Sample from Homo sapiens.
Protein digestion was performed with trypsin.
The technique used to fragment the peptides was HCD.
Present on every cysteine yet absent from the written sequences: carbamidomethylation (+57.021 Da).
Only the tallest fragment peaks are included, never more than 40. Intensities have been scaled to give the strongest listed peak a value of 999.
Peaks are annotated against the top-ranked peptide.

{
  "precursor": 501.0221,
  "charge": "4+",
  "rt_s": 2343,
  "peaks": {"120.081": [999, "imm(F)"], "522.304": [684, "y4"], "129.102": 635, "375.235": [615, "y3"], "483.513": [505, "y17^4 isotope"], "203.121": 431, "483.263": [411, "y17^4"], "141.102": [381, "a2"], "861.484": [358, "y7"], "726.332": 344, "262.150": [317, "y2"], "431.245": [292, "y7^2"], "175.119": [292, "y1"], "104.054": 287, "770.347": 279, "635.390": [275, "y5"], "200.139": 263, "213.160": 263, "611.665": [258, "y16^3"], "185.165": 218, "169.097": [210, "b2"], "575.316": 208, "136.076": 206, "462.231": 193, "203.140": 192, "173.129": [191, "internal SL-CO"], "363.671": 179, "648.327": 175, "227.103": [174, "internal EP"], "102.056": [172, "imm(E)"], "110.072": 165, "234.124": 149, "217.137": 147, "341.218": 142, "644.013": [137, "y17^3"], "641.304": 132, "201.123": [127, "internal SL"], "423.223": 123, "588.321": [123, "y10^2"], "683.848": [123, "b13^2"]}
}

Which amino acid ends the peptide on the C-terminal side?
R = arginine.

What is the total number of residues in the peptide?
Length: 18 residues.

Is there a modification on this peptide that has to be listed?
Nope.

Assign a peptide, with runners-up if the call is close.
APSLKEAEGKEPELFLSR, 0.99